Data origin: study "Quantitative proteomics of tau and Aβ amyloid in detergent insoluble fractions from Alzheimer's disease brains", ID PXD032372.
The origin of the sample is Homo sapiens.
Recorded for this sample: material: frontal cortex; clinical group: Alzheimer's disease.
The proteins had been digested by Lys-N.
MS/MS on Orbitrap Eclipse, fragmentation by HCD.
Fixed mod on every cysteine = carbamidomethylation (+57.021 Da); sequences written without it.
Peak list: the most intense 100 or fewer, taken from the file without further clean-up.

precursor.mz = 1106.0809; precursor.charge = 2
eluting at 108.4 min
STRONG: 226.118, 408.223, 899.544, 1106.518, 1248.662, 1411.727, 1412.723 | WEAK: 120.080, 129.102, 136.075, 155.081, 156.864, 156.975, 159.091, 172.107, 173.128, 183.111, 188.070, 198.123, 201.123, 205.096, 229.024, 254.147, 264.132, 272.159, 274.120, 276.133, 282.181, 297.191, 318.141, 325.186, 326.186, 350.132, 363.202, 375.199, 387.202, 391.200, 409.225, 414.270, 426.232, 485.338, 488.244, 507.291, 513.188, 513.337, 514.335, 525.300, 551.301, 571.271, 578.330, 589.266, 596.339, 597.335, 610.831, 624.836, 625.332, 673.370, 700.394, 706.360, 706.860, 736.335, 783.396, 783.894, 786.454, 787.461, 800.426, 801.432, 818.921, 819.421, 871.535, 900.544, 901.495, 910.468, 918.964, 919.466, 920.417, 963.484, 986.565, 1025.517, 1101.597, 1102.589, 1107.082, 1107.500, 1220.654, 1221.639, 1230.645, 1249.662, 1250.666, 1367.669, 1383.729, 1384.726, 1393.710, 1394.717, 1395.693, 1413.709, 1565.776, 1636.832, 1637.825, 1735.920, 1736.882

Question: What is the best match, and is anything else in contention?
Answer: KATLVCLISDFYPGAVTVAW, 99%

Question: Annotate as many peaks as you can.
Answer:
mz,ion
120.08,imm F
136.08,imm Y
155.08,internal PG
159.09,imm W
173.13,internal IS-28
183.11,b2-17
201.12,internal IS
205.10,y1
226.12,internal PGA
254.15,internal AVT-18
272.16,internal AVT
274.12,internal CL
276.13,y2
318.14,internal YPG
325.19,internal PGAV
326.19,internal PGAV M+1
350.13,internal SDF
375.20,y3
387.20,internal CLI
414.27,b4
426.23,internal PGAVT
513.34,b5
514.34,b5 M+1
525.30,internal PGAVTV
551.30,b10^2
624.84,b11^2
673.37,b6
706.36,b12^2
706.86,b12^2 M+1
783.40,b14^2
783.89,b14^2 M+1
786.45,b7
787.46,b7 M+1
800.43,y8
801.43,y8 M+1
818.92,b15^2
819.42,b15^2 M+1
871.54,a8
899.54,b8
900.54,b8 M+1
910.47,b17-17^2
918.96,b17^2
919.47,b17^2 M+1
963.48,y9
986.57,b9
1101.60,b10
1230.65,b11-18
1248.66,b11
1249.66,b11 M+1
1250.67,b11 M+2
1383.73,a12
1384.73,a12 M+1
1393.71,b12-18
1394.72,b12-18 M+1
1411.73,b12
1412.72,b12 M+1
1565.78,b14
1636.83,b15
1637.83,b15 M+1
1735.92,b16

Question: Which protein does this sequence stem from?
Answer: Immunoglobulin lambda-1 light chain (P0DOX8), residues 133 to 152; it is shared, with other genes numbering 4.

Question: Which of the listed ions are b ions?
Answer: b4, b5, b6, b7, b8, b9, b10, b11, b12, b14, b15, b16 and b17.

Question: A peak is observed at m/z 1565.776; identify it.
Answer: m/z 1565.776 is identified as b14, representing the first 14 residues (KATLVCLISDFYPG), charge 1+.

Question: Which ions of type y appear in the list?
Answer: y1, y2, y3, y8 and y9.